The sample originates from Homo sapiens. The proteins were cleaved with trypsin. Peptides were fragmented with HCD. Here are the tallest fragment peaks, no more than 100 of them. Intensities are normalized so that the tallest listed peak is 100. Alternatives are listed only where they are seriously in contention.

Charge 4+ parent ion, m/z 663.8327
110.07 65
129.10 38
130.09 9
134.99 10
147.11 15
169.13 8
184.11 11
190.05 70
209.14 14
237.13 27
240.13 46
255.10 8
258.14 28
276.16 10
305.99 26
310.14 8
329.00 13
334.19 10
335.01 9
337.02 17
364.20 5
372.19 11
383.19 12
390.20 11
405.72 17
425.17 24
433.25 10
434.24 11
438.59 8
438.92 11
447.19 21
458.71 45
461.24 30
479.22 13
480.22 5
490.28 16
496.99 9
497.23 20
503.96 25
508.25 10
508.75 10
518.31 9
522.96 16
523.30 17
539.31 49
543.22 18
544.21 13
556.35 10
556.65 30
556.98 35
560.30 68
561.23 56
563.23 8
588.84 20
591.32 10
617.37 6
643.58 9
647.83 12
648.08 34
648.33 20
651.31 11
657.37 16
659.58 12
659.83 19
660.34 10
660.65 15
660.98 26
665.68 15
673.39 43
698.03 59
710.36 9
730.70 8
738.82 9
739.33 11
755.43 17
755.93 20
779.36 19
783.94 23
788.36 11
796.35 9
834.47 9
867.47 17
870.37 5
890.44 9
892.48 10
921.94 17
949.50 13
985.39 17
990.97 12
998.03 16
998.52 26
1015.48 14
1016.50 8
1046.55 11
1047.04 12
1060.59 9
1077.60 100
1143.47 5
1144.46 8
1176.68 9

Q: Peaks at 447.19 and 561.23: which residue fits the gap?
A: For a gap of 114.04, the match is asparagine (N), with residue mass 114.04.

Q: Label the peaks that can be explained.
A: 147.11: y(1) +K | 276.16: y(2) +E | 390.20: y(3) +N | 461.24: y(4) +A | 560.30: y(5) +V | 673.39: y(6) +I | 405.72: y(7)^2 +H | 867.47: y(8) +G | 434.24: y(8)^2 | 1077.60: y(10) +PL | 539.31: y(10)^2 | 1176.68: y(11) +V | 588.84: y(11)^2 | 657.37: y(12)^2 +H | 438.59: y(12)^3 | 755.43: y(14)^2 +PV | 503.96: y(14)^3 | 783.94: y(15)^2 +G | 522.96: y(15)^3 | 834.47: y(16)^2 +T | 556.65: y(16)^3 | 949.50: y(18)^2 +DD | 998.03: y(19)^2 +P | 665.68: y(19)^3 | 1046.55: y(20)^2 +P | 698.03: y(20)^3 | 190.05: b(1) +(ac)-M(ox) | 447.19: b(3) +EK | 561.23: b(4) +N | 870.37: b(7) +PPD | 985.39: b(8) +D | 1143.47: b(10) +TG | 738.82: b(13)^2 +PVH | 788.36: b(14)^2 +V | 921.94: b(17)^2 +PLG | 660.65: b(18)^3 +H | 129.10: y(1)-18 | 130.09: y(1)-17 | 258.14: y(2)-18 | 372.19: y(3)-18 | 1060.59: y(10)-17 | 255.10: b(2)-64 | 383.19: b(3)-64 | 497.23: b(4)-64 | 543.22: b(4)-18 | 544.21: b(4)-17 | 563.23: b(10)-18^2 | 779.36: b(14)-18^2 | 647.83: precursor-64^4 | 659.58: precursor-17^4 | 209.14: VH-28 internal | 237.13: VH internal | 310.14: PPD internal | 334.19: PVH internal | 425.17: PPDD internal | 433.25: PVHV internal | 518.31: PLGHI internal | 110.07: imm H | 438.92: y(12)^3 isotope | 523.30: y(15)^3 isotope | 556.98: y(16)^3 isotope | 648.08: precursor-64^4 isotope | 648.33: precursor-64^4 2nd isotope | 659.83: precursor-17^4 isotope | 739.33: b(13)^2 isotope | 755.93: y(14)^2 isotope

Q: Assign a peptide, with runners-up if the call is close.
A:
- (ac)-M(ox)EKNPPDDTGPVHVPLGHIVANEK (prob. 0.99)

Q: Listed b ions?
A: b1, b3, b4, b7, b8, b10, b13, b14, b17 and b18.

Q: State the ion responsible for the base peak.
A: The peak at m/z 1077.60 is y(10): the last 10 residues (PLGHIVANEK), charge 1+.

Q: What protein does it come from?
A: Fanconi anemia core complex-associated protein 24 (FAAP24, Q9BTP7), residues 1 to 24.